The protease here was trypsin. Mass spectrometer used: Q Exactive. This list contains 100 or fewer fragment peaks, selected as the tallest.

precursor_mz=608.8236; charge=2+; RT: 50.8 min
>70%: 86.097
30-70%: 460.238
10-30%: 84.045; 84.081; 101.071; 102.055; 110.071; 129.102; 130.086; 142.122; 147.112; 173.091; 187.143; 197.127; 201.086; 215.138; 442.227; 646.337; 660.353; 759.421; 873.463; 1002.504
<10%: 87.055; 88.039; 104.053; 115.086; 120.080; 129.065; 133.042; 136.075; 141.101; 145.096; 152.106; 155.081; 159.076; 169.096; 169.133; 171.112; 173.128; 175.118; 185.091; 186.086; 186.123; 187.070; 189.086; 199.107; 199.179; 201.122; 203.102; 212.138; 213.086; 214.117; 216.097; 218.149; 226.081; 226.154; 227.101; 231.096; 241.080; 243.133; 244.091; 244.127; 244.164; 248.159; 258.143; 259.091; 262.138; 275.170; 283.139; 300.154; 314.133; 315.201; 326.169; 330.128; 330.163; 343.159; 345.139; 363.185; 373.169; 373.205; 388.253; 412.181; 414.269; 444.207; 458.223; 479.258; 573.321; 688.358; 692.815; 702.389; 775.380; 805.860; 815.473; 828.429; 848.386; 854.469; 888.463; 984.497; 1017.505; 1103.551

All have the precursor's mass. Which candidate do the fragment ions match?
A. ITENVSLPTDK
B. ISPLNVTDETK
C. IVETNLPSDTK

Choice A (ITENVSLPTDK). Ion matches (b and y): 12 for A, 5 for B and 6 for C.

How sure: 0.99
Assigned peaks: 86.097 immonium L/I | 460.238 y4 | 660.353 y6 | 187.143 a2 | 129.102 y1-H2O | 215.138 b2 | 147.112 y1 | 84.045 immonium E-H2O | 102.055 immonium E | 84.081 immonium K-NH3 | 197.127 b2-H2O | 759.421 y7 | 1002.504 y9 | 873.463 y8 | 130.086 y1-NH3 | 442.227 y4-H2O | 1103.551 y10 | 173.128 SL-CO internal | 231.096 TE internal | 573.321 y5 | 262.138 y2 | 345.139 TEN internal | 203.102 TE-CO internal | 326.169 b3-H2O | 201.122 SL internal | 314.133 PTD internal | 244.091 EN internal | 226.081 EN-H2O internal | 87.055 immonium N | 444.207 TENV internal | 213.086 TE-H2O internal | 214.117 NV internal | 186.123 NV-CO internal | 363.185 y3 | 216.097 EN-CO internal | 199.107 PT internal | 171.112 PT-CO internal | 88.039 immonium D | 984.497 y9-H2O | 458.223 b4 | 244.127 y2-H2O | 343.159 ENV internal